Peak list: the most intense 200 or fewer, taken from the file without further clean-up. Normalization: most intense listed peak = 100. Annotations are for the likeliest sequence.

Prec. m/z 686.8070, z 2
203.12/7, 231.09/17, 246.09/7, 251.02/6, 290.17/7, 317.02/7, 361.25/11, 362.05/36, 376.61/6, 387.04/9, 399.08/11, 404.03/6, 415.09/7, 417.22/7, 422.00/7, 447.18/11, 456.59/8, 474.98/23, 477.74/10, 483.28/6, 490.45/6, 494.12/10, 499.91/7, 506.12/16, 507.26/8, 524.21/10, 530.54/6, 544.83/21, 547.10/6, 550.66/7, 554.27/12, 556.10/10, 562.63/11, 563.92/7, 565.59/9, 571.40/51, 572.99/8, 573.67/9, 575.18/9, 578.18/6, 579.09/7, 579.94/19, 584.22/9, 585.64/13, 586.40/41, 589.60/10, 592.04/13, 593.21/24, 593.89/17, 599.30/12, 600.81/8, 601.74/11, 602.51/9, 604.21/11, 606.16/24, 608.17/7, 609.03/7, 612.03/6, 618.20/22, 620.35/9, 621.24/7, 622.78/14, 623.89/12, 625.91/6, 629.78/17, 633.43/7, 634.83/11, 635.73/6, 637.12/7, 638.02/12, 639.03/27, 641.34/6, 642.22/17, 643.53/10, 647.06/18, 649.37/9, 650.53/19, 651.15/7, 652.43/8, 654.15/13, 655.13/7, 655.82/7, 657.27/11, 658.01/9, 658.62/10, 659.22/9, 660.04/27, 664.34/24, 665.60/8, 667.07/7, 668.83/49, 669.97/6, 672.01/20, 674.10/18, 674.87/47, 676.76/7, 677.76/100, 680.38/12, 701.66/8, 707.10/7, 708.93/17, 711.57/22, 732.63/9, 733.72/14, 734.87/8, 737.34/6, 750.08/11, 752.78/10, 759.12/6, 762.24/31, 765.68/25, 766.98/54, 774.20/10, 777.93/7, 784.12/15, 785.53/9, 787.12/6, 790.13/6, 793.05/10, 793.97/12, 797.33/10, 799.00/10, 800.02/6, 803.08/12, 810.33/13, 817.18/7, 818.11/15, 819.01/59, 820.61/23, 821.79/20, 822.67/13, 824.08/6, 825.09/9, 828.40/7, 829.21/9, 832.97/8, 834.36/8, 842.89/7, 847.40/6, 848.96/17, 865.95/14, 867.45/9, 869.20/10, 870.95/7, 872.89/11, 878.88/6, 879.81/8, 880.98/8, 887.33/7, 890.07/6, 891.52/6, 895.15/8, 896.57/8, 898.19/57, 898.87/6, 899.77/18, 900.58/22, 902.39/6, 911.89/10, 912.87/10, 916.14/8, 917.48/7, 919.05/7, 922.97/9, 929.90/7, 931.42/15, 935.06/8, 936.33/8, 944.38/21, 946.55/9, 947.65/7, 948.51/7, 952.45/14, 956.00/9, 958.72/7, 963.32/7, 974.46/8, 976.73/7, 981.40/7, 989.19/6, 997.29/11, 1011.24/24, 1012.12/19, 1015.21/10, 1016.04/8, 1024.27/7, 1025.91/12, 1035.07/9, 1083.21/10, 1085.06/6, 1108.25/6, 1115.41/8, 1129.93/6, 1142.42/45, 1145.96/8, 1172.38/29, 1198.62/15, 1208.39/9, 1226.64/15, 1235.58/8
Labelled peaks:
  231.09 b2
  362.05 b3
  474.98 b4
  524.21 y4
  571.40 y9^2
  606.16 b5
  639.03 y5
  677.76 p-H2O^2
  766.98 y6
  898.19 y7
  1011.24 y8
  1083.21 b9
  1142.42 y9
Peptide: MVMLMQDYADR
Match probability: 99%
Mods: none; Error: +0.7 ppm; Share of listed intensity explained: 19%; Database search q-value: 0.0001; Observed mass: 1371.599 Da; Residues the ladder does not order: M1-V2, Y8-A9, D10-R11

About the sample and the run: Proteins were subjected to digestion with trypsin. Measured on Orbitrap Fusion Lumos (CID). Low-resolution MS/MS; allow 0.5 m/z on fragment masses.